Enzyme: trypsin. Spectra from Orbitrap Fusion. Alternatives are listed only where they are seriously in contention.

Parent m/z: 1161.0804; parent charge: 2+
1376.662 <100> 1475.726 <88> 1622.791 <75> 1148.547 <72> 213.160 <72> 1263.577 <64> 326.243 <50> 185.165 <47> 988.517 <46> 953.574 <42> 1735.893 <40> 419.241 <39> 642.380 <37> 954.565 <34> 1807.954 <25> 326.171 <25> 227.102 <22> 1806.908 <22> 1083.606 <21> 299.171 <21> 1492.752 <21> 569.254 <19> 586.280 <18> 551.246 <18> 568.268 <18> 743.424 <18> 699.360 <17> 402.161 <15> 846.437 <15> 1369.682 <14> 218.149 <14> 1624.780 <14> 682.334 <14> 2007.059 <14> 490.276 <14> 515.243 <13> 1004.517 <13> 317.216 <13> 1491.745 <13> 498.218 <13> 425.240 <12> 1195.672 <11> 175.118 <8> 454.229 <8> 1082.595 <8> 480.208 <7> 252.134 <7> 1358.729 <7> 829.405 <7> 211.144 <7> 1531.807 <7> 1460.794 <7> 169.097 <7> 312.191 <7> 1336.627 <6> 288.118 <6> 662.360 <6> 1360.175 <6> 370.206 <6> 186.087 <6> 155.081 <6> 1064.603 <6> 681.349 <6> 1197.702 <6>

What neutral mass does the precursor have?
2320.146 Da. Working: subtract the proton mass 1.00728 from the m/z, then multiply by 2.

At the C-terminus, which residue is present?
Arginine (R)

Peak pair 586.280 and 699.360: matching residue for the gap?
Gap: 113.080 | Match: leucine or isoleucine (L/I) | Residue mass: 113.084

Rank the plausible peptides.
SEANLALFVLDC[Carbamidomethyl]PSAATAAPFR (confidence 99%)

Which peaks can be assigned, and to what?
internal AP at 169.097, y1 at 175.118, internal VL-CO at 185.165, internal AN at 186.087, internal VL at 213.160, b3 at 288.118, internal ANL at 299.171, internal ANLA at 370.206, b4 at 402.161, y3 at 419.241, y4 at 490.276, b5-NH3 at 498.218, b5 at 515.243, b6-H2O at 568.268, b6-NH3 at 569.254, b6 at 586.280, y6 at 662.360, b7-H2O at 681.349, b7-NH3 at 682.334, b7 at 699.360, b8-NH3 at 829.405, b8 at 846.437, y10 at 988.517, y11 at 1148.547, y12 at 1263.577, y13 at 1376.662, y14 at 1475.726, y15 at 1622.791, y16 at 1735.893, y17 at 1806.908

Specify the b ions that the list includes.
b3, b4, b5, b6, b7 and b8.